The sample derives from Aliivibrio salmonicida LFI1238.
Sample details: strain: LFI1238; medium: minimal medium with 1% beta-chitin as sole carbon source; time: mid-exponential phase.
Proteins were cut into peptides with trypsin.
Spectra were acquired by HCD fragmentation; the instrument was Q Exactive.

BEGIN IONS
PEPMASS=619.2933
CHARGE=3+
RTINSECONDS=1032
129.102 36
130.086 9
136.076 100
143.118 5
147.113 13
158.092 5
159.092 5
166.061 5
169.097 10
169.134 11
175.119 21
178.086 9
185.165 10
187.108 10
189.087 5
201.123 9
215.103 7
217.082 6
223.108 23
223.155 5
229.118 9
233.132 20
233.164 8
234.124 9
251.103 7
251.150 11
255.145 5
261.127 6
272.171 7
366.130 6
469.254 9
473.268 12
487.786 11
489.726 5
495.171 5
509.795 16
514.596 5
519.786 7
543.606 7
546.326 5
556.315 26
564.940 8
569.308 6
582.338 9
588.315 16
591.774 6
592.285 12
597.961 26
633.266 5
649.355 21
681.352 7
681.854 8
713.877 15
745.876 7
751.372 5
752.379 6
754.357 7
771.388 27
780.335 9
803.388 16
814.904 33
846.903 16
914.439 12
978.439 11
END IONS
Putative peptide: YSDEWHRVHLM(+15.99)NPR [almost certain, 99%]
Modified residues: oxidation on M11 | Elemental formula: C81H118N26O23S | Precursor mass error: -0.2 ppm | Intensity explained: 57% | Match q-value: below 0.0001 | Protein match: Mono-heme cytochrome c (fixO, B6ELT1) | Order not shown by the fragments: R7-N12
Ion assignments:
- y1 +R, 175.119
- y2 +P, 272.171
- y8²⁺, 519.786
- y9²⁺ +H, 588.315
- y10²⁺ +W, 681.352
- y11²⁺ +E, 745.876
- y12²⁺ +D, 803.388
- y13²⁺ +S, 846.903
- y13³⁺, 564.940
- b2 +YS, 251.103
- b3 +D, 366.130
- b4 +E, 495.171
- y1-NH3, 158.092
- y2-NH3, 255.145
- y4-CH4SO, 469.254
- y5-CH4SO, 582.338
- y8-CH4SO²⁺, 487.786
- y9-CH4SO²⁺, 556.315
- y10-CH4SO²⁺, 649.355
- y11-CH4SO²⁺, 713.877
- y12-CH4SO²⁺, 771.388
- y13-CH4SO²⁺, 814.904
- a2, 223.108
- parent-CH4SO³⁺, 597.961
- immonium Y, 136.076
- immonium W, 159.092
- y10²⁺ isotope, 681.854